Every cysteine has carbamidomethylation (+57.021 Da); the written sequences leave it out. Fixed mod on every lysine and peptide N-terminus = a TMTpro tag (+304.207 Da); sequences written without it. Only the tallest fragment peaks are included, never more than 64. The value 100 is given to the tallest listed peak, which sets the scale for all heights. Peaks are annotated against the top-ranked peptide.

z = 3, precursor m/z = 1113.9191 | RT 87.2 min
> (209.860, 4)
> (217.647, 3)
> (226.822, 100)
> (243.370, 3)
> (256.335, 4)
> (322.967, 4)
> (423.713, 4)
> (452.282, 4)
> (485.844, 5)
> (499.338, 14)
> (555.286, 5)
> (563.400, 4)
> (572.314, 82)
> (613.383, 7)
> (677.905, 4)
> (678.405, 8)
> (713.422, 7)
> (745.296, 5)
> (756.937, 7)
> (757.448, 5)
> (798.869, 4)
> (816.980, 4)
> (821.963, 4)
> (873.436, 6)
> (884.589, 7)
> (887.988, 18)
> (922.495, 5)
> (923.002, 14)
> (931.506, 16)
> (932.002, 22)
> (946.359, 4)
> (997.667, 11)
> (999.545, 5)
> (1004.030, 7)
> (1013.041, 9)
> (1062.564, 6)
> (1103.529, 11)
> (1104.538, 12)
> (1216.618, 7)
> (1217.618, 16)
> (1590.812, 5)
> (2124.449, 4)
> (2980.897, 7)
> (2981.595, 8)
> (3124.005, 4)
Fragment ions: b1 452.282, b3++ 499.338, y5-NH3 555.286, y5 572.314, b5++ 613.383, b6++ 677.905, b7++ 713.422, b8++ 756.937, b9-NH3++ 821.963, y8 873.436, b2 884.589, b10++ 887.988, b11-H2O++ 922.495, b11++ 931.506, b11++ M+1 932.002, b3 997.667, b12-H2O++ 1004.030, b12++ 1013.041, b13++ 1062.564, y10 1103.529, y10 M+1 1104.538, y11 1216.618
Candidates, best first:
- FKIPMEASFDSYVITESVDPAQTR, 99%
Formula: C138[13C]14H237N31[15N]4O46S; Precursor error: +0.0 ppm; Share of listed intensity explained: 55%; Bonds covered: 14 of 23; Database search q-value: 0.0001; Protein: Polyketide cyclase (Bd3652, Q6MHA0); Location: 110-133; Precursor neutral mass: 3338.735 Da; Order taken from the database: P4-M5, F9-D10, T15-E16, S17-D19, P20-R24

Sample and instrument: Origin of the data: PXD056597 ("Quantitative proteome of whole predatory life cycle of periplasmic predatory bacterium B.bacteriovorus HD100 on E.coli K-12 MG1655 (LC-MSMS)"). The sample comes from Bdellovibrio bacteriovorus HD100. Sample details: strain: HD100 and K-12 MG1655; material: cell pellet; genotype: wild type; medium: Ca/HEPES buffer. Cleaved with trypsin. Source instrument: Orbitrap Fusion Lumos.